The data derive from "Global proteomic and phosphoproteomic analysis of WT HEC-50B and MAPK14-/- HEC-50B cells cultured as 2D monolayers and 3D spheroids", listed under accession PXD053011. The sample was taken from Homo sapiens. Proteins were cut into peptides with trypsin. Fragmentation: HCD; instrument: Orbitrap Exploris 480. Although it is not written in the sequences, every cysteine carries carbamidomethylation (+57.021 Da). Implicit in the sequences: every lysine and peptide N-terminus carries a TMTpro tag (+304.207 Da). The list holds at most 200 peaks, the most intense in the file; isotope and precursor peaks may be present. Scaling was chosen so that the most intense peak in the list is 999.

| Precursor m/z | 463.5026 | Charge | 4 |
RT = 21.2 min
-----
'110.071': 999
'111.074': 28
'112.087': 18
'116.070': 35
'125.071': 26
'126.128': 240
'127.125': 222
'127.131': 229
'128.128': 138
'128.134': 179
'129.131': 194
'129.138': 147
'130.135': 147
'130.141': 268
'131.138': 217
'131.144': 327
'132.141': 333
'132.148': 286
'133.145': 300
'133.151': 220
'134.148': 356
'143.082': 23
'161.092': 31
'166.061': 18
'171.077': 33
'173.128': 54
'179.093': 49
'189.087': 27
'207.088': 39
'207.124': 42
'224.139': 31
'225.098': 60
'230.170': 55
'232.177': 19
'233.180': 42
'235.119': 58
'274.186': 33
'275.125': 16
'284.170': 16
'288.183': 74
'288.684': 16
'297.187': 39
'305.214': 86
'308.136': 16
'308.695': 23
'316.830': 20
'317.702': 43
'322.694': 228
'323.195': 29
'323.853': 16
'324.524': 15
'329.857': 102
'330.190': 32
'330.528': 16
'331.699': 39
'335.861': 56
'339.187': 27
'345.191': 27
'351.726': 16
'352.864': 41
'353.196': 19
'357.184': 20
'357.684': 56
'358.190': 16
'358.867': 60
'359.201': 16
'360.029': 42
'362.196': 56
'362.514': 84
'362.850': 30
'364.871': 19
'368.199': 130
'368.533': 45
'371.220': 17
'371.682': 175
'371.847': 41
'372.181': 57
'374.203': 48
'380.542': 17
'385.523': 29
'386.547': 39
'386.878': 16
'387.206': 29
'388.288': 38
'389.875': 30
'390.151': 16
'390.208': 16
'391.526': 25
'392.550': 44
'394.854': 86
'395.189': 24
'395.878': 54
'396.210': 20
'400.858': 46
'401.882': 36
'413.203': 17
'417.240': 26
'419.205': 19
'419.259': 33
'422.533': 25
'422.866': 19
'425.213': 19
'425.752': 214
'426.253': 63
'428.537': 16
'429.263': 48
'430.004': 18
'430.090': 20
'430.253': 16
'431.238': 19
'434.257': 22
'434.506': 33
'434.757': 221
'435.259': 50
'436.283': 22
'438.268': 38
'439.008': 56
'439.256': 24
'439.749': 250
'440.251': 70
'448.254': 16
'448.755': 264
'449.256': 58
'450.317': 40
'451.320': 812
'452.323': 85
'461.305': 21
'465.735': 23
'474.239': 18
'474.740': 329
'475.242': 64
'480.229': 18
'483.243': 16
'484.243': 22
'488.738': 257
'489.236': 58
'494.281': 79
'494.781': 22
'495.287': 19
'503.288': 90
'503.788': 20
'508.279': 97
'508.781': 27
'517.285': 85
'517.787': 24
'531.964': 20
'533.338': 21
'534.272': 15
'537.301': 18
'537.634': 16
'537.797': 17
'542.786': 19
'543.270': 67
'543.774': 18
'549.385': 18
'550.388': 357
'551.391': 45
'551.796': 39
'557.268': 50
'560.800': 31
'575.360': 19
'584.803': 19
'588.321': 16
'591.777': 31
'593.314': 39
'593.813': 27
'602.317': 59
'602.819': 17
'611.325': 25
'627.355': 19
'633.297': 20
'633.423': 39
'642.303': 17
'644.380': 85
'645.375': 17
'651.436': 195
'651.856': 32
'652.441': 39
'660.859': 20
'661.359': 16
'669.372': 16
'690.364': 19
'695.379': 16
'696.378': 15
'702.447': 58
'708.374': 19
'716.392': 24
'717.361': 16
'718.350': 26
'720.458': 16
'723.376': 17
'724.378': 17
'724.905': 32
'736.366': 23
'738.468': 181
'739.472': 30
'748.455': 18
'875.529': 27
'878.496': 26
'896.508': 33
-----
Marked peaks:
110.071,Imm-H
451.320,y1
550.388,y2
134.148,reporter ion
132.141,reporter ion
131.144,reporter ion
133.145,reporter ion
132.148,reporter ion
130.141,reporter ion
488.738,b5++
439.749,b5-H3PO4++
126.128,reporter ion
127.131,reporter ion
322.694,b3-H3PO4++
127.125,reporter ion
133.151,reporter ion
131.138,reporter ion
651.436,y3
129.131,reporter ion
738.468,y4
128.134,reporter ion
371.682,b3++
129.138,reporter ion
130.135,reporter ion
128.128,reporter ion
508.279,b6-H3PO4++
305.214,cleaved tag
644.380,b3-H3PO4
452.323,y1 isotope
288.183,b2++
440.251,b5-H3PO4++ isotope
225.098,HS internal
602.317,b8-H3PO4++
235.119,PH internal
489.236,b5++ isotope
372.181,PHH internal
439.008,precursor-H3PO4++++
557.268,b6++
429.263,y5-H2O++
400.858,b7+++
551.391,y2 isotope
207.124,PH-CO internal
371.847,b6+++
551.796,b7-H3PO4++
207.088,HS-H2O internal
633.423,y3-H2O
652.441,y3 isotope
438.268,y5++
171.077,ST-H2O internal
419.259,b1
651.856,b9-H3PO4++
591.777,b7-H2O++
161.092,ST-CO internal
739.472,y4 isotope
323.195,b3-H3PO4++ isotope
111.074,Imm-H isotope
508.781,b6-H3PO4++ isotope
875.529,y5
189.087,ST internal
878.496,b5-H3PO4
439.256,precursor-H3PO4++++ isotope
575.360,b2
425.213,HSTV internal
480.229,b5-NH3++
112.087,Imm-R-NH3
602.819,b8-H3PO4++ isotope
371.220,b4-H3PO4++
642.303,b8-H2O++
275.125,HH internal
720.458,y4-H2O
288.684,b2++ isotope
Plausible peptides: {"NRS(+79.97)PHHSTVK": "99%"}
PTMs: phosphorylation on S3
Chemical formula: C64[13C]14H130N21[15N]4O24P
Calculated monoisotopic mass: 1849.9809 Da
Explained intensity: 65%
Bonds covered: 8 of 9
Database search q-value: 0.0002
Protein: Smad nuclear-interacting protein 1 (SNIP1, Q8TAD8)
Residues: 97-106
Taxon: Homo sapiens